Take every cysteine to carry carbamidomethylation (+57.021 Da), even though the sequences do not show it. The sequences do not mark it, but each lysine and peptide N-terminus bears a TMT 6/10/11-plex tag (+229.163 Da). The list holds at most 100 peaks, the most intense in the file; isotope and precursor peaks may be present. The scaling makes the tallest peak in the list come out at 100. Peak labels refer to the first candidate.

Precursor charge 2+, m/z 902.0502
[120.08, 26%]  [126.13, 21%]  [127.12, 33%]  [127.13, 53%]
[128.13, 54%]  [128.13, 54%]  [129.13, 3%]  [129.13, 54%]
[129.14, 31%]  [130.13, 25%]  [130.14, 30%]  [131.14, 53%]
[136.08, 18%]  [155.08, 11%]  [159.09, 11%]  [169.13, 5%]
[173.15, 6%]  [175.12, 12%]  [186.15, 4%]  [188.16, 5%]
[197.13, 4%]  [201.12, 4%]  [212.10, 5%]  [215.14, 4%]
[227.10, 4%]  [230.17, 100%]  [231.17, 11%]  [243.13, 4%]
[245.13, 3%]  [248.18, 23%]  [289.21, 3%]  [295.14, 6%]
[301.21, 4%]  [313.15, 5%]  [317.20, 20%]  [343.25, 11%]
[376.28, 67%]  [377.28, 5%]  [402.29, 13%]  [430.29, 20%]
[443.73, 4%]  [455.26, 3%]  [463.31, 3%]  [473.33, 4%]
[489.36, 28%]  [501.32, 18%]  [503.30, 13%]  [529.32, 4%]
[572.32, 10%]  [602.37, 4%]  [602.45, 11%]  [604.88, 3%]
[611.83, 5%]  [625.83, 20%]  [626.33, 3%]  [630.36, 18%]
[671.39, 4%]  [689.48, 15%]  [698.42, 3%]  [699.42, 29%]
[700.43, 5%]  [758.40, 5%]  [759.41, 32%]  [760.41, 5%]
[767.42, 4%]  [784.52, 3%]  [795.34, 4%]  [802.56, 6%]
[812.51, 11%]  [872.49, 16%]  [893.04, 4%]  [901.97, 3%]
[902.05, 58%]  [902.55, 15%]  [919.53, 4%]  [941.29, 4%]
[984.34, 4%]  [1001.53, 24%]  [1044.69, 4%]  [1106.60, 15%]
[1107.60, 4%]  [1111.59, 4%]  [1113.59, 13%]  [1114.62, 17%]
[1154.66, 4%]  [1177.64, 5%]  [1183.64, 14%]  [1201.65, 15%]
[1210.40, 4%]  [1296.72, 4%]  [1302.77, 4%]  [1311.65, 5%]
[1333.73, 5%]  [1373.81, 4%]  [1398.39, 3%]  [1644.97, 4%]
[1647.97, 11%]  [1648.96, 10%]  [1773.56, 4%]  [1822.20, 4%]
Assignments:
y1	376.28
y2	489.36
y3	602.45
y4	689.48
y5	802.56
y7	1044.69
y9	1302.77
y10	1373.81
b1	317.20
b2	430.29
b3	501.32
b4	630.36
b5	759.41
b6	872.49
b7	1001.53
b8	1114.62
b9	1201.65
b9-18	1183.64
b10-18	1296.72
a1	289.21
a2	402.29
a3	473.33
a4	602.37
p-18^2	893.04
p^2	902.05
cleaved tag	230.17
reporter ion	126.13
reporter ion	127.12
reporter ion	127.13
reporter ion	128.13
reporter ion	128.13
reporter ion	129.13
reporter ion	129.13
reporter ion	129.14
reporter ion	130.13
reporter ion	130.14
reporter ion	131.14
cleaved tag iso1	231.17
y1 iso1	377.28
b5 iso1	760.41
p^2 iso1	902.55
Sequence: SIAEELELSILK, high, 99%
Modifications: only the fixed ones
Calculated monoisotopic mass: 1802.0807 Da
Source protein: Alpha-catulin (CTNNAL1, Q9UBT7)
Taxon: Homo sapiens

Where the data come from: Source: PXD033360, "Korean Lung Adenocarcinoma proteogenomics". The sample was prepared from Homo sapiens. The sample: material: lung tissue; clinical group: never-smoker lung adenocarcinoma without EGFR or ALK alteration; extract: tryptic peptides, high-pH reversed-phase fraction, global proteome; fraction: 20. Digested with trypsin. These are HCD spectra acquired on Q Exactive.